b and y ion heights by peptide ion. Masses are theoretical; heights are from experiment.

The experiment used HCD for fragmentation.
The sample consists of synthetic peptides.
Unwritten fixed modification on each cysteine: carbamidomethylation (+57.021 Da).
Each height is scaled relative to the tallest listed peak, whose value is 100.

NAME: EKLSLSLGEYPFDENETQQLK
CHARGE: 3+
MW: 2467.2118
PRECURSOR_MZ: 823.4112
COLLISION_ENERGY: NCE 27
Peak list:
(674.823,100%) (y11²⁺)
(1348.638,39%) (y11)
(957.525,35%) (b9)
(1120.589,35%) (b10)
(1104.517,34%) (y9)
(617.362,24%) (y5)
(756.354,22%) (y12²⁺)
(860.447,20%) (y7)
(989.490,18%) (y8)
(1251.585,15%) (y10)
(746.404,12%) (y6)
(388.255,9%) (y3)
(147.113,9%) (y1)
(771.461,8%) (b7)
(260.197,8%) (y2)
(571.345,7%) (b5)
(516.314,7%) (y4)
(371.229,5%) (b3)
(458.261,5%) (b4)
(828.483,4%) (b8)
(658.377,4%) (b6)
(258.145,3%) (b2)

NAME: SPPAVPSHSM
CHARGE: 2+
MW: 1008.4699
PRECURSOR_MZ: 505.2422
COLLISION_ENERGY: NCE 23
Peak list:
(825.392,100%) (y8)
(185.092,46%) (b2)
(413.200,37%) (y8²⁺)
(558.234,35%) (y5)
(461.726,24%) (y9²⁺)
(452.250,20%) (b5)
(728.340,8%) (y7)
(657.302,7%) (y6)
(353.182,7%) (b4)
(282.145,5%) (b3)
(430.717,4%) (b9²⁺)
(237.090,4%) (y2)
(773.394,2%) (b8)
(387.201,2%) (b8²⁺)
(374.149,1%) (y3)

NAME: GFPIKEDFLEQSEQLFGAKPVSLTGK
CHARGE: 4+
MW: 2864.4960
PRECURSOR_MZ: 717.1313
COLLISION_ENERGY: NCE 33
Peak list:
(845.462,100%) (y16²⁺)
(781.433,88%) (y15²⁺)
(701.419,77%) (y7)
(957.573,57%) (y10)
(888.130,49%) (b24³⁺)
(205.097,43%) (b2)
(1104.641,41%) (y11)
(204.134,40%) (y2)
(909.983,37%) (y17²⁺)
(737.917,34%) (y14²⁺)
(552.824,33%) (y11²⁺)
(934.467,31%) (b8)
(305.182,31%) (y3)
(887.809,29%) (y24³⁺)
(673.396,28%) (y13²⁺)
(609.366,23%) (y12²⁺)
(505.298,22%) (y5)
(351.213,22%) (y7²⁺)
(817.764,19%) (y22³⁺)
(147.113,17%) (y1)
(479.290,16%) (y10²⁺)
(1217.725,16%) (y12)
(1047.551,15%) (b9)
(829.514,15%) (y8)
(787.398,14%) (b7)
(492.280,14%) (y14³⁺)
(302.150,10%) (b3)
(1162.094,10%) (y21²⁺)
(900.551,10%) (y9)
(966.525,9%) (y18²⁺)
(415.261,6%) (y8²⁺)
(418.266,5%) (y4)

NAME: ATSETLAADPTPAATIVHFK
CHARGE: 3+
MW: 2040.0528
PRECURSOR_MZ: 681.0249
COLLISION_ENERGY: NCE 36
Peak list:
(983.567,100%) (y9)
(431.240,58%) (y3)
(492.287,50%) (y9²⁺)
(815.477,36%) (y7)
(530.309,32%) (y4)
(1181.668,31%) (y11)
(886.515,29%) (y8)
(173.092,28%) (b2)
(744.440,27%) (y6)
(294.181,24%) (y2)
(147.113,23%) (y1)
(643.393,15%) (y5)
(1084.615,8%) (y10)
(490.214,8%) (b5)
(603.298,6%) (b6)
(591.338,5%) (y11²⁺)
(389.167,5%) (b4)
(674.336,5%) (b7)
(1297.627,4%) (b14)
(1438.769,4%) (y14)
(542.811,4%) (y10²⁺)

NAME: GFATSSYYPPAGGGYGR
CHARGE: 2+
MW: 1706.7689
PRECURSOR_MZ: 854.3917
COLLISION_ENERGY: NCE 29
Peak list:
(831.411,100%) (y9)
(994.474,30%) (y10)
(1244.569,13%) (y12)
(1157.537,12%) (y11)
(1331.601,10%) (y13)
(416.209,8%) (y9²⁺)
(734.358,7%) (y8)
(205.097,5%) (b2)
(276.134,4%) (b3)
(377.182,3%) (b4)
(566.268,3%) (y6)
(1432.649,3%) (y14)
(877.373,2%) (b8)
(464.214,2%) (b5)
(637.305,2%) (y7)
(714.309,1%) (b7)
(232.140,1%) (y2)
(175.119,1%) (y1)
(509.247,1%) (y5)
(452.225,1%) (y4)
(1503.686,1%) (y15)
(974.425,1%) (b9)
(551.246,1%) (b6)
(1313.580,1%) (b14)
(395.204,1%) (y3)

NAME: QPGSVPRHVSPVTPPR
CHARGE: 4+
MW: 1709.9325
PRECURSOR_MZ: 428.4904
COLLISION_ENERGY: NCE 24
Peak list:
(369.224,100%) (y3)
(470.272,98%) (y4)
(333.700,31%) (y6²⁺)
(666.393,22%) (y6)
(185.116,15%) (y3²⁺)
(272.172,15%) (y2)
(175.119,10%) (y1)
(569.341,9%) (y5)
(235.640,9%) (y4²⁺)
(621.857,8%) (y11²⁺)
(523.281,7%) (b10²⁺)
(621.341,4%) (b12²⁺)
(495.948,3%) (y14³⁺)
(430.230,2%) (b8²⁺)
(753.425,2%) (y7)
(743.418,2%) (y14²⁺)
(671.391,1%) (y12²⁺)
(528.299,1%) (y15³⁺)
(349.189,1%) (b10³⁺)
(671.865,1%) (b13²⁺)
(226.119,1%) (b2)
(381.540,1%) (b11³⁺)

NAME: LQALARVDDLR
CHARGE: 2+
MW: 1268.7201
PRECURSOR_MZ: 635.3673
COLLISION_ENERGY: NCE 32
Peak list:
(288.203,100%) (y2)
(982.532,82%) (b9)
(175.119,10%) (y1)
(867.505,8%) (b8)
(242.150,6%) (b2)
(403.230,6%) (y3)
(313.187,4%) (b3)
(1095.616,2%) (b10)
(617.325,2%) (y5)
(653.409,1%) (b6)
(514.796,1%) (y9²⁺)
(491.769,1%) (b9²⁺)
(426.271,1%) (b4)
(518.257,1%) (y4)
(578.825,1%) (y10²⁺)
(1028.585,1%) (y9)
(479.277,1%) (y8²⁺)